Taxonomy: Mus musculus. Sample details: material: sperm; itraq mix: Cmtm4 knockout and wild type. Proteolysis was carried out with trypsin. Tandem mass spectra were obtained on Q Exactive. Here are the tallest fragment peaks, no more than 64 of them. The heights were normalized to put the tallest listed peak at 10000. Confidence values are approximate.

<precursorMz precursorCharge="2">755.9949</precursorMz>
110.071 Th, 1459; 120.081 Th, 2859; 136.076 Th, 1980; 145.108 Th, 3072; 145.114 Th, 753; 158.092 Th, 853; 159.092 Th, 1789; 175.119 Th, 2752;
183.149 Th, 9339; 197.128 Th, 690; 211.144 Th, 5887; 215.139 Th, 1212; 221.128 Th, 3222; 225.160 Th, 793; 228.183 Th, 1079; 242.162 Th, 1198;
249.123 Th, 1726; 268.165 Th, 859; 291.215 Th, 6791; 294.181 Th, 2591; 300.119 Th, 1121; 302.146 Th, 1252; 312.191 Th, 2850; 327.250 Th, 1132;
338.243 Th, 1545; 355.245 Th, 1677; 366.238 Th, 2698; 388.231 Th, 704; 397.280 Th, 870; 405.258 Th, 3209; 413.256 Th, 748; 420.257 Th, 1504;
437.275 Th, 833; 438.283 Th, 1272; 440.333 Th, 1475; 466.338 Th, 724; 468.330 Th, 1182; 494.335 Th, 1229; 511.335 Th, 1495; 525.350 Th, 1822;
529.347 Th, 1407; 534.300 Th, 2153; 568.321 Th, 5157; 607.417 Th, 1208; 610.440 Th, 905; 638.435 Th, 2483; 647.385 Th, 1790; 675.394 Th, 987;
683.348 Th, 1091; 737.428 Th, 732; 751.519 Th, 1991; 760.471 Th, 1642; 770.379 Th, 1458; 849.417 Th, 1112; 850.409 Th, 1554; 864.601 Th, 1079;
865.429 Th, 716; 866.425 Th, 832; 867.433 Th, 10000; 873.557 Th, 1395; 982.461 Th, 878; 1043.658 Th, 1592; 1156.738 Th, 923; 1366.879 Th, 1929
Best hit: [+144.1021]-PLLGLILLNEK[+144.1021] (near certain)
Calculated mass: 1509.9738 Da | Intensity explained: 30% | Cleavages seen: 10 of 10
Matched peaks: y_1 291.215, y_2 420.257, y_3 534.300, y_4 647.385, y_5 760.471, y_6 873.557, y_6++ 437.275, y_8 1043.658, y_9 1156.738, b_1 242.162, b_2 355.245, b_3 468.330, b_4 525.350, b_5 638.435, b_6 751.519, b_7 864.601, a_2 327.250, a_3 440.333, a_5 610.440, int. LLGL 397.280, intact tag 145.108